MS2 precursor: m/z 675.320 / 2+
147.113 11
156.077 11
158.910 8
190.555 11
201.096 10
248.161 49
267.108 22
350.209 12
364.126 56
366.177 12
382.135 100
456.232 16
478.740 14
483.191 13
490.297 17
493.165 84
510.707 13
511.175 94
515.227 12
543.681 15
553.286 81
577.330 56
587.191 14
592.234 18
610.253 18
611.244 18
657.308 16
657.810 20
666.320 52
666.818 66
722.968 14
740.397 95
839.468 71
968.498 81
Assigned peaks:
147.113 → y1
248.161 → y2
267.108 → int. HE
364.126 → b3-H2O
366.177 → int. HEV
382.135 → b3
490.297 → y4
493.165 → b4-H2O
511.175 → b4
553.286 → y9^2
577.330 → y5
592.234 → b5-H2O
610.253 → b5
666.320 → prec-H2O^2
666.818 → prec-NH3^2
740.397 → y6
839.468 → y7
968.498 → y8
Peptide candidates:
  EDHEVYSGK[Carbamidomethyl]TK (75%)
Measured neutral mass: 1348.625 Da

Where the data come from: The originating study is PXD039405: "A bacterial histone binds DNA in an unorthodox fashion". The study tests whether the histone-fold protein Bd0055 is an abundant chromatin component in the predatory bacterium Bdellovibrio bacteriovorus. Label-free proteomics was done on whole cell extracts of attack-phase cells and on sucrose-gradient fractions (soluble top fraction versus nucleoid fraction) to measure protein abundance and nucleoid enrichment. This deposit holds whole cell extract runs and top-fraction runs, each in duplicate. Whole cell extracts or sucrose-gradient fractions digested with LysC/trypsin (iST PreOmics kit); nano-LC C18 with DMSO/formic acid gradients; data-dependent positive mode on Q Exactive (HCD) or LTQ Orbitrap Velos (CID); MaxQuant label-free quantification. The sample: organism: Bdellovibrio bacteriovorus; material: cells; extract: whole cell extract; method: Q Exactive, HCD, 120 min gradient. Protein digestion was performed with trypsin. Fragmentation | HCD.